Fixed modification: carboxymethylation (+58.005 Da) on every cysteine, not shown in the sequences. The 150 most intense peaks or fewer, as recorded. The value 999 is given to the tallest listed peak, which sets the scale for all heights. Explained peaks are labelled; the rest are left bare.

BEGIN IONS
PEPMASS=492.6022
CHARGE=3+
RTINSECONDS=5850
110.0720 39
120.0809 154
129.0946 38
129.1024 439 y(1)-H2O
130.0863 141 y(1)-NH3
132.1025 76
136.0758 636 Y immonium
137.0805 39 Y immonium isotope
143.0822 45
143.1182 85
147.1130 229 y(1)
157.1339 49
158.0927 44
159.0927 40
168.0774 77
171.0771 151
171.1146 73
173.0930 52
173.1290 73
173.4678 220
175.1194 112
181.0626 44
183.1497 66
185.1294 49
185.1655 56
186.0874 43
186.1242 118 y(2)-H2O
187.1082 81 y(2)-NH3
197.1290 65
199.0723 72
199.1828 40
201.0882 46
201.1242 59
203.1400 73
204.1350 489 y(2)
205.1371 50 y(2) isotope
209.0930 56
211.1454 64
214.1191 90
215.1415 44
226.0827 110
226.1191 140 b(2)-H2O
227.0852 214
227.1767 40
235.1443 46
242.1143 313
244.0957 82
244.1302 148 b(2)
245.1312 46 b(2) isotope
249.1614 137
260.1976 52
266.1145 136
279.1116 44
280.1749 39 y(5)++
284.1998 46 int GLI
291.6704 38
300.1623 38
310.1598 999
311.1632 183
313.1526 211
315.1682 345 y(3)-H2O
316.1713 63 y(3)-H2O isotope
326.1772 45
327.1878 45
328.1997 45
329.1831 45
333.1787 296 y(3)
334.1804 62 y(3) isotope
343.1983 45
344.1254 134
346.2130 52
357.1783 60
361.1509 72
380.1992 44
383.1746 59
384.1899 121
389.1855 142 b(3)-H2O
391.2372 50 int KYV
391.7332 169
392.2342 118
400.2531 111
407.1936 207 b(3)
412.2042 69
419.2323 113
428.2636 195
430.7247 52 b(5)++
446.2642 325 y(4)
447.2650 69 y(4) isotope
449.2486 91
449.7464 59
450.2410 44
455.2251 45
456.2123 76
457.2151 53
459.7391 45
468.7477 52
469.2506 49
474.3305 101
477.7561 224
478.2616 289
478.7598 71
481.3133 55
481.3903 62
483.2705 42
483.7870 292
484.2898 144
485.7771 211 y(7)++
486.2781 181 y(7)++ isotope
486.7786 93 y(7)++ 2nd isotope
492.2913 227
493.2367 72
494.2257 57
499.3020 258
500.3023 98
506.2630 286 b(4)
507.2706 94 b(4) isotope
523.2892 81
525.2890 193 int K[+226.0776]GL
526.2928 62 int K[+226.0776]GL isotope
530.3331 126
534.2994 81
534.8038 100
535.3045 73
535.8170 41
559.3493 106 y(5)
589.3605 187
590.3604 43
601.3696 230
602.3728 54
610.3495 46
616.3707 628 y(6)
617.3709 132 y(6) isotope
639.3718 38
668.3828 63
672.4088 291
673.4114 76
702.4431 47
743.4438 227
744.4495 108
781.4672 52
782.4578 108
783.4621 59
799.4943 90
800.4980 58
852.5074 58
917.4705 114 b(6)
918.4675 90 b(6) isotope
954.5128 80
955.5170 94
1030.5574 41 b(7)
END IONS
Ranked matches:
* DKYVK[+226.0776]GLIEGK (fairly high, 90%)
Modified residues: biotinylation on K5 | Theoretical neutral mass: 1474.7854 Da | Explained intensity: 36% | From protein: Extended synaptotagmin-1 (ESYT1, Q9BSJ8) | Location: 345-355 | Protein's organism: Homo sapiens | Order not fixed by the main ion series: D1-K2

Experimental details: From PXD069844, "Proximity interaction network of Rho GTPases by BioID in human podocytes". This one is from Homo sapiens. Recorded for this sample: material: immortalized podocytes, streptavidin pulldown; treatment: BioID bait Rac1; genotype: wild type. The peptides result from digestion with trypsin. For these measurements the instrument was Orbitrap Fusion.